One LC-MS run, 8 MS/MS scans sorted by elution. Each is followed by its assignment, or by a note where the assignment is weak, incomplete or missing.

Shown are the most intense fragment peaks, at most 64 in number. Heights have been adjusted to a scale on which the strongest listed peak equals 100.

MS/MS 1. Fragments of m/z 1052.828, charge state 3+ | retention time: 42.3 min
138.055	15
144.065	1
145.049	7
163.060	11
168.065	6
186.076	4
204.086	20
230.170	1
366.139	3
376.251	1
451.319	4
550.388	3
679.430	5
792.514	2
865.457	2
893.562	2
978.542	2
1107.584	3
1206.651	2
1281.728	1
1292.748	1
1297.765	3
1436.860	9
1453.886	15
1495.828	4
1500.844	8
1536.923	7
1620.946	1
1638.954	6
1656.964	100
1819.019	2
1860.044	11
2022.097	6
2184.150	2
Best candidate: [+304.2071]-AN[+1702.5813]ATIEVK[+304.2071], probability 90%
Explained intensity: 74%; Cleavages seen: 6 of 7
What each peak is:
138.055	15	HexNAc fragment
144.065	1	HexNAc fragment
145.049	7	n/a
163.060	11	n/a
168.065	6	HexNAc-2H2O
186.076	4	HexNAc-H2O
204.086	20	HexNAc
230.170	1	n/a
366.139	3	HexHexNAc
376.251	1	b1
451.319	4	y1
550.388	3	y2
679.430	5	y3
792.514	2	y4
865.457	2	n/a
893.562	2	y5
978.542	2	n/a
1107.584	3	n/a
1206.651	2	n/a
1281.728	1	n/a
1292.748	1	n/a
1297.765	3	n/a
1436.860	9	n/a
1453.886	15	Y0
1495.828	4	n/a
1500.844	8	n/a
1536.923	7	n/a
1620.946	1	n/a
1638.954	6	n/a
1656.964	100	Y1
1819.019	2	n/a
1860.044	11	Y2
2022.097	6	Y3
2184.150	2	Y4

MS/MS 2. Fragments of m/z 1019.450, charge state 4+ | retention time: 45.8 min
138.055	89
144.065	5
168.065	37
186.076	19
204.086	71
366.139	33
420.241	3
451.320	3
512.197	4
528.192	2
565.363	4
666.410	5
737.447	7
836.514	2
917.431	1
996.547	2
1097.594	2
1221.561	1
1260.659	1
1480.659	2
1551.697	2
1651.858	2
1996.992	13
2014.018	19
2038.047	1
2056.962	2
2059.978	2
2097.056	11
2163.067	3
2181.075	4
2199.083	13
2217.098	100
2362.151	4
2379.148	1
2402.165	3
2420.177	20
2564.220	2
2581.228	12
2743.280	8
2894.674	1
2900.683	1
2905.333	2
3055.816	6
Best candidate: [+304.2071]-DYGNYTC[+57.0215]VATNK[+304.2071] with an N-glycan of about 2061 Da, composition not settled, probability 90%
What each peak is:
138.055	89	HexNAc fragment
144.065	5	HexNAc fragment
168.065	37	HexNAc-2H2O
186.076	19	HexNAc-H2O
204.086	71	HexNAc
366.139	33	HexHexNAc
420.241	3	b1
451.320	3	y1
512.197	4	HexHexNAcFuc
528.192	2	Hex2HexNAc
565.363	4	y2
666.410	5	y3
737.447	7	y4
836.514	2	y5
917.431	1	b5
996.547	2	y6
1097.594	2	y7
1221.561	1	n/a
1260.659	1	y8
1480.659	2	n/a
1551.697	2	n/a
1651.858	2	n/a
1996.992	13	n/a
2014.018	19	Y0
2038.047	1	n/a
2056.962	2	n/a
2059.978	2	n/a
2097.056	11	n/a
2163.067	3	n/a
2181.075	4	n/a
2199.083	13	n/a
2217.098	100	Y1
2362.151	4	n/a
2379.148	1	n/a
2402.165	3	n/a
2420.177	20	Y2
2564.220	2	n/a
2581.228	12	n/a
2743.280	8	n/a
2894.674	1	n/a
2900.683	1	n/a
2905.333	2	n/a
3055.816	6	n/a

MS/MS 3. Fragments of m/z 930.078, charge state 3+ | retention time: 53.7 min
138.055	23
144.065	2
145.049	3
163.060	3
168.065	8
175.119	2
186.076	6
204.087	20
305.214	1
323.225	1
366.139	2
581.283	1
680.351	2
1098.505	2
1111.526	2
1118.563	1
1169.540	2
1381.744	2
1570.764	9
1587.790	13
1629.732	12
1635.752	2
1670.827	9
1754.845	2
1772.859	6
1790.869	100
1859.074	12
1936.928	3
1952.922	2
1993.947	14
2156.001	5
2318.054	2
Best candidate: [+304.2071]-N[+1200.4280]ATGMEVGWYR, probability 90%
Explained intensity: 76%; Cleavages seen: 5 of 10
What each peak is:
138.055	23	HexNAc fragment
144.065	2	HexNAc fragment
145.049	3	n/a
163.060	3	n/a
168.065	8	HexNAc-2H2O
175.119	2	y1
186.076	6	HexNAc-H2O
204.087	20	HexNAc
305.214	1	intact tag
323.225	1	n/a
366.139	2	HexHexNAc
581.283	1	y4
680.351	2	y5
1098.505	2	y9
1111.526	2	n/a
1118.563	1	n/a
1169.540	2	y10
1381.744	2	n/a
1570.764	9	n/a
1587.790	13	Y0
1629.732	12	n/a
1635.752	2	n/a
1670.827	9	n/a
1754.845	2	n/a
1772.859	6	n/a
1790.869	100	Y1
1859.074	12	n/a
1936.928	3	Y1+Fuc
1952.922	2	n/a
1993.947	14	Y2
2156.001	5	Y3
2318.054	2	Y4

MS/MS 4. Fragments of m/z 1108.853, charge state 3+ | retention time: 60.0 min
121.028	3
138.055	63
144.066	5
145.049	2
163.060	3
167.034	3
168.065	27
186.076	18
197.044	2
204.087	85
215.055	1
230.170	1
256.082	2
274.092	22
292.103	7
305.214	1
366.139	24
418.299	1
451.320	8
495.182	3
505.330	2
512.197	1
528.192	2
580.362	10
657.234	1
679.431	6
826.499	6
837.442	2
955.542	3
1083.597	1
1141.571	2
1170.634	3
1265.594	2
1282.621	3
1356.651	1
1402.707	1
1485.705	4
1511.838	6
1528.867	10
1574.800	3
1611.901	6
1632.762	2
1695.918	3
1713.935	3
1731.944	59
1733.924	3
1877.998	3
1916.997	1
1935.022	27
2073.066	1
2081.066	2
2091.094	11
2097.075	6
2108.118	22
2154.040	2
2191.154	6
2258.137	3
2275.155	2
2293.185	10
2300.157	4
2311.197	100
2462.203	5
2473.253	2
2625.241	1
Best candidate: [+304.2071]-SISNMTSQEFVEK[+304.2071] carrying about 1216 Da of N-glycan of unsettled composition, probability 90%
What each peak is:
121.028	3	n/a
138.055	63	HexNAc fragment
144.066	5	HexNAc fragment
145.049	2	n/a
163.060	3	n/a
167.034	3	n/a
168.065	27	HexNAc-2H2O
186.076	18	HexNAc-H2O
197.044	2	n/a
204.087	85	HexNAc
215.055	1	n/a
230.170	1	n/a
256.082	2	n/a
274.092	22	n/a
292.103	7	n/a
305.214	1	intact tag
366.139	24	HexHexNAc
418.299	1	n/a
451.320	8	y1
495.182	3	n/a
505.330	2	b2
512.197	1	n/a
528.192	2	Hex2HexNAc
580.362	10	y2
657.234	1	n/a
679.431	6	y3
826.499	6	y4
837.442	2	b5
955.542	3	y5
1083.597	1	y6
1141.571	2	n/a
1170.634	3	y7
1265.594	2	b9-NH3
1282.621	3	b9
1356.651	1	n/a
1402.707	1	n/a
1485.705	4	n/a
1511.838	6	n/a
1528.867	10	n/a
1574.800	3	n/a
1611.901	6	n/a
1632.762	2	n/a
1695.918	3	n/a
1713.935	3	n/a
1731.944	59	n/a
1733.924	3	n/a
1877.998	3	n/a
1916.997	1	n/a
1935.022	27	n/a
2073.066	1	n/a
2081.066	2	n/a
2091.094	11	n/a
2097.075	6	n/a
2108.118	22	Y0
2154.040	2	n/a
2191.154	6	n/a
2258.137	3	n/a
2275.155	2	n/a
2293.185	10	n/a
2300.157	4	n/a
2311.197	100	Y1
2462.203	5	n/a
2473.253	2	n/a
2625.241	1	n/a

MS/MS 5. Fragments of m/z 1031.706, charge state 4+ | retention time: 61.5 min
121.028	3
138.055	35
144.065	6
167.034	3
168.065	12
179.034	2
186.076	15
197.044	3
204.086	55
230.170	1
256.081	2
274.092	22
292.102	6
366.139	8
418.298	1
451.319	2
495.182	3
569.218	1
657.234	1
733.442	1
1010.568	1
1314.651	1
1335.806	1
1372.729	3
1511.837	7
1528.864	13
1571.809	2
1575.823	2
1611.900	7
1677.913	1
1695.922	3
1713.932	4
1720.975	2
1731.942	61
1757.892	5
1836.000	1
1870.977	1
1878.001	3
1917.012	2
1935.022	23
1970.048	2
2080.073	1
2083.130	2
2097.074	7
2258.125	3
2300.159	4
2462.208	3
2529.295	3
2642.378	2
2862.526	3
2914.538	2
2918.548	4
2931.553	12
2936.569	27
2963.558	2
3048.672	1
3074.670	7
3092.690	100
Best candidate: [+304.2071]-LSVEC[+57.0215]AN[+2594.9363]K[+304.2071], probability 90%
Explained intensity: 53%; Cleavages seen: 3 of 7
What each peak is:
121.028	3	n/a
138.055	35	HexNAc fragment
144.065	6	HexNAc fragment
167.034	3	n/a
168.065	12	HexNAc-2H2O
179.034	2	n/a
186.076	15	HexNAc-H2O
197.044	3	n/a
204.086	55	HexNAc
230.170	1	n/a
256.081	2	n/a
274.092	22	NeuAc-H2O
292.102	6	NeuAc
366.139	8	HexHexNAc
418.298	1	b1
451.319	2	y1
495.182	3	n/a
569.218	1	n/a
657.234	1	HexHexNAcNeuAc
733.442	1	b4
1010.568	1	n/a
1314.651	1	n/a
1335.806	1	n/a
1372.729	3	n/a
1511.837	7	n/a
1528.864	13	Y0
1571.809	2	n/a
1575.823	2	n/a
1611.900	7	n/a
1677.913	1	n/a
1695.922	3	n/a
1713.932	4	n/a
1720.975	2	n/a
1731.942	61	Y1
1757.892	5	n/a
1836.000	1	n/a
1870.977	1	n/a
1878.001	3	Y1+Fuc
1917.012	2	n/a
1935.022	23	Y2
1970.048	2	n/a
2080.073	1	n/a
2083.130	2	n/a
2097.074	7	Y3
2258.125	3	n/a
2300.159	4	n/a
2462.208	3	n/a
2529.295	3	n/a
2642.378	2	n/a
2862.526	3	n/a
2914.538	2	n/a
2918.548	4	n/a
2931.553	12	n/a
2936.569	27	n/a
2963.558	2	n/a
3048.672	1	n/a
3074.670	7	n/a
3092.690	100	n/a

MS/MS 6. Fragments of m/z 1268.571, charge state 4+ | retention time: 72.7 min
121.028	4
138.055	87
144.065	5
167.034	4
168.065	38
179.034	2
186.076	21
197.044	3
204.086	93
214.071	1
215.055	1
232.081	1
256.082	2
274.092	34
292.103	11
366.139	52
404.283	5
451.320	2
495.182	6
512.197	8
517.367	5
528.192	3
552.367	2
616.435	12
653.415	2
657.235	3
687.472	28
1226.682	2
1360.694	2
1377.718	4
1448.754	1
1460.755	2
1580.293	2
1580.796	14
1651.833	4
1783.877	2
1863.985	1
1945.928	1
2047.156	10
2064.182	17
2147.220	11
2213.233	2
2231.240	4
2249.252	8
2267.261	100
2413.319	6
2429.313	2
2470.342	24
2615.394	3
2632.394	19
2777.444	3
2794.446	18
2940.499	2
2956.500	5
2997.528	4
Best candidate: [+304.2071]-VLVAPPSEEAN[+3007.0580]TTK[+304.2071], probability 90%
Explained intensity: 86%; Cleavages seen: 7 of 13
What each peak is:
121.028	4	n/a
138.055	87	HexNAc fragment
144.065	5	HexNAc fragment
167.034	4	n/a
168.065	38	HexNAc-2H2O
179.034	2	n/a
186.076	21	HexNAc-H2O
197.044	3	n/a
204.086	93	HexNAc
214.071	1	n/a
215.055	1	n/a
232.081	1	n/a
256.082	2	n/a
274.092	34	NeuAc-H2O
292.103	11	NeuAc
366.139	52	HexHexNAc
404.283	5	b1
451.320	2	y1
495.182	6	n/a
512.197	8	HexHexNAcFuc
517.367	5	b2
528.192	3	Hex2HexNAc
552.367	2	y2
616.435	12	b3
653.415	2	y3
657.235	3	HexHexNAcNeuAc
687.472	28	b4
1226.682	2	n/a
1360.694	2	y10-NH3
1377.718	4	y10
1448.754	1	y11
1460.755	2	n/a
1580.293	2	n/a
1580.796	14	n/a
1651.833	4	n/a
1783.877	2	n/a
1863.985	1	n/a
1945.928	1	n/a
2047.156	10	n/a
2064.182	17	Y0
2147.220	11	n/a
2213.233	2	n/a
2231.240	4	n/a
2249.252	8	n/a
2267.261	100	Y1
2413.319	6	Y1+Fuc
2429.313	2	n/a
2470.342	24	Y2
2615.394	3	n/a
2632.394	19	Y3
2777.444	3	n/a
2794.446	18	Y4
2940.499	2	n/a
2956.500	5	Y5
2997.528	4	n/a

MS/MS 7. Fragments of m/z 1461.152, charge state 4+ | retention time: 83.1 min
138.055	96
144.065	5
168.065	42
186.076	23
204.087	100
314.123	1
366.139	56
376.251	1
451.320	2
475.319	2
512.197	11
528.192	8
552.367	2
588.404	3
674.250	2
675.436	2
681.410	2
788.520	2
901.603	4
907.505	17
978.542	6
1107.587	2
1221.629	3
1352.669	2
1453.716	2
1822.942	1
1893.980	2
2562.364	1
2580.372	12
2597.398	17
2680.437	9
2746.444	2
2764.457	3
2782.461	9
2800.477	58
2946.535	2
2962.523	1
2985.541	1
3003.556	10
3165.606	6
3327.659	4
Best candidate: [+304.2071]-AVISLLNETMNEAPEETK[+304.2071] plus an N-glycan near 3244 Da; its composition is open, probability 90%
What each peak is:
138.055	96	HexNAc fragment
144.065	5	HexNAc fragment
168.065	42	HexNAc-2H2O
186.076	23	HexNAc-H2O
204.087	100	HexNAc
314.123	1	n/a
366.139	56	HexHexNAc
376.251	1	b1
451.320	2	y1
475.319	2	b2
512.197	11	HexHexNAcFuc
528.192	8	Hex2HexNAc
552.367	2	y2
588.404	3	b3
674.250	2	n/a
675.436	2	b4
681.410	2	y3
788.520	2	b5
901.603	4	b6
907.505	17	y5
978.542	6	y6
1107.587	2	y7
1221.629	3	y8
1352.669	2	y9
1453.716	2	y10
1822.942	1	n/a
1893.980	2	n/a
2562.364	1	n/a
2580.372	12	n/a
2597.398	17	Y0
2680.437	9	n/a
2746.444	2	n/a
2764.457	3	n/a
2782.461	9	n/a
2800.477	58	Y1
2946.535	2	Y1+Fuc
2962.523	1	n/a
2985.541	1	n/a
3003.556	10	Y2
3165.606	6	Y3
3327.659	4	Y4

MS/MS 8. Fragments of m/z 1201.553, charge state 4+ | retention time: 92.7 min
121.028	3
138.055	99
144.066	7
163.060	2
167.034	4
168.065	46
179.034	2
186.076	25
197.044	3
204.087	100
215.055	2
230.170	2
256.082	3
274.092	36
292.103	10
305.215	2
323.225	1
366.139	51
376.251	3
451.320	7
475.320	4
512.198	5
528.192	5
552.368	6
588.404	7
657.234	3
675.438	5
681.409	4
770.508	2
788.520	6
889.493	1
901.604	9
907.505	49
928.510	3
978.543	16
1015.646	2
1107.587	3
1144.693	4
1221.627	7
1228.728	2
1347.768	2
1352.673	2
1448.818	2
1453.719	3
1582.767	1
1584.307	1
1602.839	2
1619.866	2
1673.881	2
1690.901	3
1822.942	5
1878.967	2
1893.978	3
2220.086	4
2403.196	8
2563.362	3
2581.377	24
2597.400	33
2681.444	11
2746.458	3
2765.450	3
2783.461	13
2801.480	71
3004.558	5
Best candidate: unassigned

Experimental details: Sample origin: Rattus norvegicus. Young adult (8 weeks) and aged (70 weeks) rats received ethanol or water by gavage every other day ten times, then were tested for spatial memory and behavioral flexibility. Hippocampal proteomes and phosphoproteomes were compared between ethanol- and water-treated rats within each age group using TMTpro multiplexing, with one plex per age group fractionated into many runs. The sample: material: hippocampus; time: young adult (8 weeks old at start); tmt mix: ethanol gavage and water gavage rats; fraction: 22. Proteins were proteolysed with trypsin. Acquisition instrument: Q Exactive HF.